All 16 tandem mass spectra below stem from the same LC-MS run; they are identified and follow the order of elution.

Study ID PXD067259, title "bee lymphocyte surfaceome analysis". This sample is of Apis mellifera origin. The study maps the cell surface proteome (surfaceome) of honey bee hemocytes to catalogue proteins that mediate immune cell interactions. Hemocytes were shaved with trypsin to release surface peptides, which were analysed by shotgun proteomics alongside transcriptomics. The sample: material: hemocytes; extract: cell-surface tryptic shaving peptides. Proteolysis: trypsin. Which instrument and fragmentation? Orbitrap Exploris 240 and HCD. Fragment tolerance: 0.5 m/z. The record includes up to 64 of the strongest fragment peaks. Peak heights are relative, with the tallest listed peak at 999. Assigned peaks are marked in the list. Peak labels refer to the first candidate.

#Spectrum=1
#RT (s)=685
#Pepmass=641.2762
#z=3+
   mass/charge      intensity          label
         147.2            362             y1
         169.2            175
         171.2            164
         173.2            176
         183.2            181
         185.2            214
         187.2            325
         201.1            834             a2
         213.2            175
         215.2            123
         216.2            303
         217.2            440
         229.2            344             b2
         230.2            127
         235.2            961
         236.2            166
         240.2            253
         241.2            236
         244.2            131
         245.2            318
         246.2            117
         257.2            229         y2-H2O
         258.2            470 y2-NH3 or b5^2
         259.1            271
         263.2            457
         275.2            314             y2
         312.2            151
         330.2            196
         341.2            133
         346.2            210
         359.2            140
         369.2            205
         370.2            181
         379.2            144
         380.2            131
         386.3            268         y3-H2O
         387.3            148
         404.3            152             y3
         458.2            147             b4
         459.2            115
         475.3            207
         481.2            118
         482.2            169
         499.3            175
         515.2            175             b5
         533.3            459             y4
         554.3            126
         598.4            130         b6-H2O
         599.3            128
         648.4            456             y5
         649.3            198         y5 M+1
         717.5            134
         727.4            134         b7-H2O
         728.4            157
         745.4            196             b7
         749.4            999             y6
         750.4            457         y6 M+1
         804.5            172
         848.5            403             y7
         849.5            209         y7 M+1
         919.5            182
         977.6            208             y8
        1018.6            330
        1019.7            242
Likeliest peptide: VENDGTEAEEVTDEEQK, 99%
Share of listed intensity explained: 44%
Species: Apis mellifera

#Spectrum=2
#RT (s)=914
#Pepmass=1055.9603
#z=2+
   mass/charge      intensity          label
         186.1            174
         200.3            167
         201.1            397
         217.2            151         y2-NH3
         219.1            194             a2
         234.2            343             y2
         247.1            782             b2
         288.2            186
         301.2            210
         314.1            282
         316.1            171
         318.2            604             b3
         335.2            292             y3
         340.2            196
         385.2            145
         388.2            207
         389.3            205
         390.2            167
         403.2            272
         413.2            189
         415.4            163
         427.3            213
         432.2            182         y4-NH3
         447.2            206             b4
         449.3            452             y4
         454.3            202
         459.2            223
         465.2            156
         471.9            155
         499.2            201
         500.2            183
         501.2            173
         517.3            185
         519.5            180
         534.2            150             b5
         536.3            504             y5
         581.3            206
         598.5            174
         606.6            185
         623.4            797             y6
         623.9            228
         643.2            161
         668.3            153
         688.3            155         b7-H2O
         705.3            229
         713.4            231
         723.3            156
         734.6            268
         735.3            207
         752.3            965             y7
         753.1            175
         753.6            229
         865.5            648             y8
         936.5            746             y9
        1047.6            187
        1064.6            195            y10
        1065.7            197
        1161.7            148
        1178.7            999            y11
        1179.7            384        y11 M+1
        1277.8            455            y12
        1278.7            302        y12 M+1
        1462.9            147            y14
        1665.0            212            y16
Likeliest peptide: MDAESDGQVNQAIESSNTSK, 99%
Share of listed intensity explained: 55%
Species: Apis mellifera

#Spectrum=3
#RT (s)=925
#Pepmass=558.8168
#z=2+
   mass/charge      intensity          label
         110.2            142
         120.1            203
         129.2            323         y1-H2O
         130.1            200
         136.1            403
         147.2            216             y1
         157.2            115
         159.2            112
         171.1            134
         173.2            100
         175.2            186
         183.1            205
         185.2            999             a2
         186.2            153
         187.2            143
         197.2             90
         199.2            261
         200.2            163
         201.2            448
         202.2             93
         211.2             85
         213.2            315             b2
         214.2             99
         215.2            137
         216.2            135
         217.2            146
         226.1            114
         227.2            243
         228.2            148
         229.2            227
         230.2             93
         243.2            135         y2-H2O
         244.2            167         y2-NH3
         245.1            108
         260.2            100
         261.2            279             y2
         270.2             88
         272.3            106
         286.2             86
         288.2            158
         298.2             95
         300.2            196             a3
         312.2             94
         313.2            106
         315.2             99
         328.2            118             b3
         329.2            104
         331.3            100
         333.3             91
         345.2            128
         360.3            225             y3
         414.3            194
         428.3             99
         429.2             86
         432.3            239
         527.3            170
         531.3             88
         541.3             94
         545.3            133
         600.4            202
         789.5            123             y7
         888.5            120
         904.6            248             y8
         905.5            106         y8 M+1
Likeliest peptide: VLDTNTIVNK, 99%
Share of listed intensity explained: 32%
Species: Apis mellifera

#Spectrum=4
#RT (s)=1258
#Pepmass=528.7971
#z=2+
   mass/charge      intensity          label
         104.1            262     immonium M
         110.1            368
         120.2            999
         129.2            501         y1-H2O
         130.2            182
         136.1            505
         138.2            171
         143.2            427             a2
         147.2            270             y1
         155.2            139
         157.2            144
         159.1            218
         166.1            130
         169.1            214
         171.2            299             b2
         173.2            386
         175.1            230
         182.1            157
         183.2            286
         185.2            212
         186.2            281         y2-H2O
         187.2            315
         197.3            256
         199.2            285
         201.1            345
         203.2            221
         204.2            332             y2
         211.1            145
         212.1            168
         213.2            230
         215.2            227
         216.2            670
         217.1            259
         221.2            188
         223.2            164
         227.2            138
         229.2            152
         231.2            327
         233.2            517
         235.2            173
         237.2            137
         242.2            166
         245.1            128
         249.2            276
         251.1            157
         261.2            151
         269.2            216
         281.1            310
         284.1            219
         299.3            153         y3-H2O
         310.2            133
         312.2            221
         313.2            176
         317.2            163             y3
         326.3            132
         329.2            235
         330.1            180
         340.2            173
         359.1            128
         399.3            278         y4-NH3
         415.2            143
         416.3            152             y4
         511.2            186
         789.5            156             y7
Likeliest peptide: GIPNQMVIGK, 90%
Share of listed intensity explained: 21%
Species: Apis mellifera

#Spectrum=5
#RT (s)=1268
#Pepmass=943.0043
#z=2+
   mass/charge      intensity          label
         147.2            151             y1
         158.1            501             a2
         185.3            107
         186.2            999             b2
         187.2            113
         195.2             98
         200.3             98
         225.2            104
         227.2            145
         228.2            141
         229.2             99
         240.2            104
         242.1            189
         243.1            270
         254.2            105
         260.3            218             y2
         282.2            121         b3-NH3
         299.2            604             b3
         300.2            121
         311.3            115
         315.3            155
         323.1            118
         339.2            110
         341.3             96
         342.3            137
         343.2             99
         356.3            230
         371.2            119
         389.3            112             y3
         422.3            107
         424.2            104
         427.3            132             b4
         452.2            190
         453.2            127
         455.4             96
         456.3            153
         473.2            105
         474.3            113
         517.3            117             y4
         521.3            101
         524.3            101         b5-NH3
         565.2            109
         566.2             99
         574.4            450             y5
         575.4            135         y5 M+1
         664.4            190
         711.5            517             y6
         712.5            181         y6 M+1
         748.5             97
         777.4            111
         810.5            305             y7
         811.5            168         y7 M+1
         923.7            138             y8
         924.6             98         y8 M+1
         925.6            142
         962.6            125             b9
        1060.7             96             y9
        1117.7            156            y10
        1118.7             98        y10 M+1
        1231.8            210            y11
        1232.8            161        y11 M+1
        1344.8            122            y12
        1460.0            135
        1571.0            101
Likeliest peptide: NAIQNLNGHIVHGQEIK, 99%
Share of listed intensity explained: 55%
Species: Apis mellifera

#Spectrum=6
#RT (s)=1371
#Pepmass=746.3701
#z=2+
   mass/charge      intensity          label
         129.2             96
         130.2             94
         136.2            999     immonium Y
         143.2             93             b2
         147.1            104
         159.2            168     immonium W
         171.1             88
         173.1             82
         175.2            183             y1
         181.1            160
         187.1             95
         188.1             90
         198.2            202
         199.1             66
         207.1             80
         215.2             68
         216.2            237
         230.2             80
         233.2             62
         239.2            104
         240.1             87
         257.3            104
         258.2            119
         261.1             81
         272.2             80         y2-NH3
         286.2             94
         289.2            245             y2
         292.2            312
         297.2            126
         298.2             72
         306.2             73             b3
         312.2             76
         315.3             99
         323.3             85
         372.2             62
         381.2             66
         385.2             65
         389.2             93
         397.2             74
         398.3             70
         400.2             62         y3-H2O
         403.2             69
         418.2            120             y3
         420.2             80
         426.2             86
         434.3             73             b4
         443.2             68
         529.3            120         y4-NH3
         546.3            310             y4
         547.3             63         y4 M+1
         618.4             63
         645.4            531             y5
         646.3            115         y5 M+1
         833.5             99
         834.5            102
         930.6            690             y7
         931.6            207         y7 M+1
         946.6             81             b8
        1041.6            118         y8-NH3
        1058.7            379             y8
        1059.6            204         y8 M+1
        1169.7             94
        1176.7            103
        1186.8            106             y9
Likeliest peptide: AAYQQWVVQENR, 99%
Share of listed intensity explained: 55%
Species: Apis mellifera

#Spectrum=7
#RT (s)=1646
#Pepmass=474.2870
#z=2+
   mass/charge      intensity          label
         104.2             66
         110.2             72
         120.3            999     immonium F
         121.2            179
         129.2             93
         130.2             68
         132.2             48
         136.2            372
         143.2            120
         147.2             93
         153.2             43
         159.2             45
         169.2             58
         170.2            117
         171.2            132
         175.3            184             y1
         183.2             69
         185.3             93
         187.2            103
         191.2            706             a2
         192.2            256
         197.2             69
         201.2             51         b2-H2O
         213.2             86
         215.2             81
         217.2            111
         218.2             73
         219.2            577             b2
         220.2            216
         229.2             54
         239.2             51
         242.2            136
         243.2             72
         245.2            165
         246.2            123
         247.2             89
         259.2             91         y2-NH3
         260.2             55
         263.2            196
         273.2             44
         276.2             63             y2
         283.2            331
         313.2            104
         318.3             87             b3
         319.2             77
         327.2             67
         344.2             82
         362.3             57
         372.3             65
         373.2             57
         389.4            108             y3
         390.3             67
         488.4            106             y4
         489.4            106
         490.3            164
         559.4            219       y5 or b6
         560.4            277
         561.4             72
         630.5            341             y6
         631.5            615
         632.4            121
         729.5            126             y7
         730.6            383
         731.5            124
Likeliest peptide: AFVAAVLTR, 99%
Share of listed intensity explained: 36%
Species: Apis mellifera

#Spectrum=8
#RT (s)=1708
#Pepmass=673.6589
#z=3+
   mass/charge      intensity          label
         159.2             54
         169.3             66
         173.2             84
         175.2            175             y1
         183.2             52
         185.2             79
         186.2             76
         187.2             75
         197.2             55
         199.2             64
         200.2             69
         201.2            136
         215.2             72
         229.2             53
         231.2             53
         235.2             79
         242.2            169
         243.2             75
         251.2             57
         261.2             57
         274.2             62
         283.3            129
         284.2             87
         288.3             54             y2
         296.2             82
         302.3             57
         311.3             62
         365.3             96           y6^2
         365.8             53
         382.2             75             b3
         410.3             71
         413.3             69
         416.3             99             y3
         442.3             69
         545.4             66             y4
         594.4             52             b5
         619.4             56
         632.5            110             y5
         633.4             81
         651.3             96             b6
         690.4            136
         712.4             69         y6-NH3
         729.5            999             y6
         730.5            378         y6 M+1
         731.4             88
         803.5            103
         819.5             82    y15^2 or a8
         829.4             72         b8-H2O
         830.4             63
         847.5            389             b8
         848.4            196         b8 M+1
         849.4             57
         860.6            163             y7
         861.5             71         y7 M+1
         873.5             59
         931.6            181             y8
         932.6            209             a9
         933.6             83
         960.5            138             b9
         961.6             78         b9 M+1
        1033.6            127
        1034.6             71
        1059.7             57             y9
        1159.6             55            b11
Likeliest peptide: EDHPDGPVLQAMPSEQIR, 99%
Share of listed intensity explained: 56%
Species: Apis mellifera

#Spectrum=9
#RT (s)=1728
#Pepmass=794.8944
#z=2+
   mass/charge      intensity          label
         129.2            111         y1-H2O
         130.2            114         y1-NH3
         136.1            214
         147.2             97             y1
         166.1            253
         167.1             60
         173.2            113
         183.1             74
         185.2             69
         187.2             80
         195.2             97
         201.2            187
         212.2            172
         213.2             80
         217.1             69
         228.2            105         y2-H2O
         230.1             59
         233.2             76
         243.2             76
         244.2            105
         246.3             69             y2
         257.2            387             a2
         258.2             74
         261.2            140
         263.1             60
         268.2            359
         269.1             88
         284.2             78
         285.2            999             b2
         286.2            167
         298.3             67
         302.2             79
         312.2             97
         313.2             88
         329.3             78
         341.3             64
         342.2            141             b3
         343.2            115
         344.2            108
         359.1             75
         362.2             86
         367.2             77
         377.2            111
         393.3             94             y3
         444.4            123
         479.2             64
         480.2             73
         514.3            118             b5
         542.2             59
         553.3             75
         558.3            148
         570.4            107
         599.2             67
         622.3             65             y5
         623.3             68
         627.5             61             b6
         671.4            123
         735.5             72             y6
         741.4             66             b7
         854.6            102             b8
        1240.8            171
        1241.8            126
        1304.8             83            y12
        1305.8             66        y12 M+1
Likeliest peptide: FHGGDINILNDM[Oxidation]VK, 99%
Share of listed intensity explained: 35%
Species: Apis mellifera

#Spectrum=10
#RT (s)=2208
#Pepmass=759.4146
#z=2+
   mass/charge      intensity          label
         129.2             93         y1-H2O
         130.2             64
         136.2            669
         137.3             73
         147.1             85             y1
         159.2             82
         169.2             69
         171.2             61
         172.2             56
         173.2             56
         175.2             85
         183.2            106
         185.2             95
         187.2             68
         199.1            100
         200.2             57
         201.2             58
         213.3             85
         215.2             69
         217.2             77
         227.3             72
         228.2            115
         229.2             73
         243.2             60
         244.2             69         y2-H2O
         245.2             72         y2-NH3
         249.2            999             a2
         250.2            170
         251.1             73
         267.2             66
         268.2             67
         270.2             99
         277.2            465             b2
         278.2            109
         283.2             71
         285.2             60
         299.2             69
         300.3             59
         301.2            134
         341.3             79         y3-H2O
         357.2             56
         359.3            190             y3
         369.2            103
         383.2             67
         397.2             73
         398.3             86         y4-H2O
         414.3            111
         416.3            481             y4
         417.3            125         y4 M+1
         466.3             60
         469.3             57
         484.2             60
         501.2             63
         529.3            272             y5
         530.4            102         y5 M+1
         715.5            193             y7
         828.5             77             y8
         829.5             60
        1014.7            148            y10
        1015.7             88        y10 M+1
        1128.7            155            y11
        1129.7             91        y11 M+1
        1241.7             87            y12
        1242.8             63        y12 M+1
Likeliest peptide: YIINGEISVIGPDK, 99%
Share of listed intensity explained: 51%
Species: Apis mellifera

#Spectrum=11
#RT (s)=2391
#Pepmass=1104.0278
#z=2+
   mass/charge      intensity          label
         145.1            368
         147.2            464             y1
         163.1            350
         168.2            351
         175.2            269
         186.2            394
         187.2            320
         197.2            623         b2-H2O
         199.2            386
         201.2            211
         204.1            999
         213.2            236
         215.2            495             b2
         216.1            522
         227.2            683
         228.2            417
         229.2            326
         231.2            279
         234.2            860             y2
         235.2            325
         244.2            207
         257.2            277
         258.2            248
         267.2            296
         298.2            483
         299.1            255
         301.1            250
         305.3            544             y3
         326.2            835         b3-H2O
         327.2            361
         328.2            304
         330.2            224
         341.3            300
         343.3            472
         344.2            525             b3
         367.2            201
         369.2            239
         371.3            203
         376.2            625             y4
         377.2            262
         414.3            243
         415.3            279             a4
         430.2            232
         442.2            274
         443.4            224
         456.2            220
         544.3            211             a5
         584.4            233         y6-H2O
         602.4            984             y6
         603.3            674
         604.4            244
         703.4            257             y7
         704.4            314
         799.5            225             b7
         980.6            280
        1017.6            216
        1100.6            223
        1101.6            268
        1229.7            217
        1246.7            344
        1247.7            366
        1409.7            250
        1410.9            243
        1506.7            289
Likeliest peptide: LTEVENLYHEFETPEAASK, 99%
Share of listed intensity explained: 31%
Species: Apis mellifera

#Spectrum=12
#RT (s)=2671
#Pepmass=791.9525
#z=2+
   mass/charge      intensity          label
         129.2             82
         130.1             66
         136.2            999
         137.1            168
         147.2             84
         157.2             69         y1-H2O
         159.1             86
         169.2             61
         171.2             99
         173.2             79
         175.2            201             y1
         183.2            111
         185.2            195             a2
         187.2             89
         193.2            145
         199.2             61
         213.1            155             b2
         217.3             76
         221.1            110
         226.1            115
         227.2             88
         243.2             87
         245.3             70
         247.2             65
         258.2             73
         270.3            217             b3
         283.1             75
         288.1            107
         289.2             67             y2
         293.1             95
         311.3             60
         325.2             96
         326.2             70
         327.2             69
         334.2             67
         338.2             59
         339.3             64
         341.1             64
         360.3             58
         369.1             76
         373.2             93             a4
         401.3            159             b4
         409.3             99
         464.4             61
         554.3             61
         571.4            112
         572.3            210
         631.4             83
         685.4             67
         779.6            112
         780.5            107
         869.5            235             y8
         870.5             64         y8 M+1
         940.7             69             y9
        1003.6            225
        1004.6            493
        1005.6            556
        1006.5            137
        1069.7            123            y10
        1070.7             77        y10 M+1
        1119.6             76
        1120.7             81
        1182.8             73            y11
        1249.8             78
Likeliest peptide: IVGMIEAPASIIVNR, 90%
Share of listed intensity explained: 22%
Species: Apis mellifera

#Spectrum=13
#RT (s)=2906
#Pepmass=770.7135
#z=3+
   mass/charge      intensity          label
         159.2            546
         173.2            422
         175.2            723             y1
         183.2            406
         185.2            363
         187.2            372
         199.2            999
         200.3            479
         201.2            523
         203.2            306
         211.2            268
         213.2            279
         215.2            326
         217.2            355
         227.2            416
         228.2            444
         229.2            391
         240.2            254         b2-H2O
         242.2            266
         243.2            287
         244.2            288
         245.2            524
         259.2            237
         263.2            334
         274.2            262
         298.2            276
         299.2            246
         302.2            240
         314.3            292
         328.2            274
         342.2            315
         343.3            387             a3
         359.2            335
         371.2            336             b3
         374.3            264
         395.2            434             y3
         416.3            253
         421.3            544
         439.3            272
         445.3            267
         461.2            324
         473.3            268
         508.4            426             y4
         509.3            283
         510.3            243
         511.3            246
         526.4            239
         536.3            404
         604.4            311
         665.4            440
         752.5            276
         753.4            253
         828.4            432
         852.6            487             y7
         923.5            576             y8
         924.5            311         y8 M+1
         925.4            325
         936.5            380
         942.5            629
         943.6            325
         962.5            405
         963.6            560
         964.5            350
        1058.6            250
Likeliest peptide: QEIIDDGFELNLATNEIGYR, 90%
Share of listed intensity explained: 17%
Species: Apis mellifera

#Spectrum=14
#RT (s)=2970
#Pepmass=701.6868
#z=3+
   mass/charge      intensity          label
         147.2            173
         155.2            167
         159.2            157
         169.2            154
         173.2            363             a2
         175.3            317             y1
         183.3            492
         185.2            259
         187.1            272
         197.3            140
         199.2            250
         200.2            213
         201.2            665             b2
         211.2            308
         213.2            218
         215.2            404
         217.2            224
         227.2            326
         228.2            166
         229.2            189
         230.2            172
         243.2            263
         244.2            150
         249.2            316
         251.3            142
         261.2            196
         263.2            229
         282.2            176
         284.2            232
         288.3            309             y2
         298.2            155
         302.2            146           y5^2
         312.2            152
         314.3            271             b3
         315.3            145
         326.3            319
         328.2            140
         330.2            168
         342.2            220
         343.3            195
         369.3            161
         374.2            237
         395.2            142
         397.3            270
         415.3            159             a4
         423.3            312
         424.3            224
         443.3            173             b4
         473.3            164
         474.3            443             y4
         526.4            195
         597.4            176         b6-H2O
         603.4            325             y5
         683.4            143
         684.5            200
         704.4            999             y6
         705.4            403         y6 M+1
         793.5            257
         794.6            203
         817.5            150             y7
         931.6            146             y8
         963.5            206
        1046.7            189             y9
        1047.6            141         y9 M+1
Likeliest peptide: AELEATISEIDNITEGEIR, 99%
Share of listed intensity explained: 35%
Species: Apis mellifera

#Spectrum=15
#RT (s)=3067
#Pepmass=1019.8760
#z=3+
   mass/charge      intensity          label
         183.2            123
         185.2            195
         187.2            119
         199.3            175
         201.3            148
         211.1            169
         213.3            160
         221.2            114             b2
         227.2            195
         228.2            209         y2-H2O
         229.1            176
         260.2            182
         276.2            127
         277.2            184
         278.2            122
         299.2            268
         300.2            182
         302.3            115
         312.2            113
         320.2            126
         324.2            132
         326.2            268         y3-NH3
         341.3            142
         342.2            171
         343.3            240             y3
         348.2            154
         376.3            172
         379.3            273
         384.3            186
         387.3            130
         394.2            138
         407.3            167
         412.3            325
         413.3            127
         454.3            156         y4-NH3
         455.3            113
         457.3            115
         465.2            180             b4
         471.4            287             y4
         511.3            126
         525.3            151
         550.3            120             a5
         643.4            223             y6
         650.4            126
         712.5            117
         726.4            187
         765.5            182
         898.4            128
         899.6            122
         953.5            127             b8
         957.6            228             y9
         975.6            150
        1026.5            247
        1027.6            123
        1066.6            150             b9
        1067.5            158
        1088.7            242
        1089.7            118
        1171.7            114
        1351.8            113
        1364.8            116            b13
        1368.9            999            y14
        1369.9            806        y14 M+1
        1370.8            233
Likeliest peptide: YGEDLFDILIAGGLLVPGGSIAQDGDKPVK, 90%
Share of listed intensity explained: 35%
Species: Apis mellifera

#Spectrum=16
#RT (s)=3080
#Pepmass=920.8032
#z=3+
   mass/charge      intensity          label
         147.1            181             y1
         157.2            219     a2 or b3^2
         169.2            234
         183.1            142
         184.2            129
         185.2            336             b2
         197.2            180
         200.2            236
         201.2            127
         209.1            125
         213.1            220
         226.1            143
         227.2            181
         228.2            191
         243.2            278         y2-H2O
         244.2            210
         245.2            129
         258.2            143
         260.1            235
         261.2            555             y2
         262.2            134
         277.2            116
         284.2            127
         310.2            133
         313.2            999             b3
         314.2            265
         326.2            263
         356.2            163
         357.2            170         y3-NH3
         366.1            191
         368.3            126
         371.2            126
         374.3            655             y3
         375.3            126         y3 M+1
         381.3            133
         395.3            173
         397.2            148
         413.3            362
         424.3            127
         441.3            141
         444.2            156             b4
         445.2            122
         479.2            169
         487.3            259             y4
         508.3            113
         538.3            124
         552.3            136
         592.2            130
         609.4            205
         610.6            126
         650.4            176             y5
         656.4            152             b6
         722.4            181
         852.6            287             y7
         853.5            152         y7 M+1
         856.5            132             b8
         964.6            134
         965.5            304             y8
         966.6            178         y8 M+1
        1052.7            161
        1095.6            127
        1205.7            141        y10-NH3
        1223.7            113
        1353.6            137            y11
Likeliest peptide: IAQMPDLSPVLNQMQEISDYILNK, 99%
Share of listed intensity explained: 44%
Species: Apis mellifera